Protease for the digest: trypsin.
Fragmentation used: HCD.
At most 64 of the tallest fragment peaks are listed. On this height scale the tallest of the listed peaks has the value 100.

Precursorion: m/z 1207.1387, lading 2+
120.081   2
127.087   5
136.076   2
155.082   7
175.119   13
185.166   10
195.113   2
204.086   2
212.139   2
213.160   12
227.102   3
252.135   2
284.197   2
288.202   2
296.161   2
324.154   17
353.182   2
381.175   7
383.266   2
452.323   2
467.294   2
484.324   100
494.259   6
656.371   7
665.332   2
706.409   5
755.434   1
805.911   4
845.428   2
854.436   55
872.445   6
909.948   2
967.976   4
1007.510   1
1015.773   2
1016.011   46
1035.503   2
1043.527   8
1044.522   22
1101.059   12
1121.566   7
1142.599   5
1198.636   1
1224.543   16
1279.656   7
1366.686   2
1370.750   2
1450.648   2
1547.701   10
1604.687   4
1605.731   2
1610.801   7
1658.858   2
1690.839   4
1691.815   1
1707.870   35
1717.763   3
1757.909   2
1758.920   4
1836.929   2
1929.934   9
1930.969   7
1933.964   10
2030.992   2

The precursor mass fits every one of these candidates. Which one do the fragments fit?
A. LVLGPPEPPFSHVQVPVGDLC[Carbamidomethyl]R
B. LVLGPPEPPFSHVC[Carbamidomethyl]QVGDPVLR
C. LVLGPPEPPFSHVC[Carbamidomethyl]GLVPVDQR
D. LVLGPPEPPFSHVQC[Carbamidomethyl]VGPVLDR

Candidate B, LVLGPPEPPFSHVC[Carbamidomethyl]QVGDPVLR.

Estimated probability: 99%
Peak identities:
* 175.119 = y_1
* 288.202 = y_2
* 484.324 = y_4
* 656.371 = y_6
* 755.434 = y_7
* 1043.527 = y_9
* 1142.599 = y_10
* 1279.656 = y_11
* 1366.686 = y_12
* 1610.801 = y_14
* 805.911 = y_14²⁺
* 1707.870 = y_15
* 854.436 = y_15²⁺
* 1836.929 = y_16
* 1933.964 = y_17
* 2030.992 = y_18
* 1016.011 = y_18²⁺
* 1044.522 = y_19²⁺
* 1101.059 = y_20²⁺
* 213.160 = b_2
* 383.266 = b_4
* 706.409 = b_7
* 1370.750 = b_13
* 1658.858 = b_15
* 1757.909 = b_16
* 1929.934 = b_18
* 467.294 = y_4-NH3
* 1690.839 = y_15-NH3
* 845.428 = y_15-H2O²⁺
* 909.948 = y_16-H2O²⁺
* 1007.510 = y_18-NH3²⁺
* 1035.503 = y_19-H2O²⁺
* 185.166 = a_2
* 1198.636 = prec-NH3²⁺
* 127.087 = internal-GP-CO
* 155.082 = internal-GP
* 195.113 = internal-PP
* 227.102 = internal-PE
* 252.135 = internal-GPP
* 324.154 = internal-PPE
* 381.175 = internal-GPPE
* 665.332 = internal-PPEPPF
* 120.081 = imm F
* 1758.920 = b_16 M+1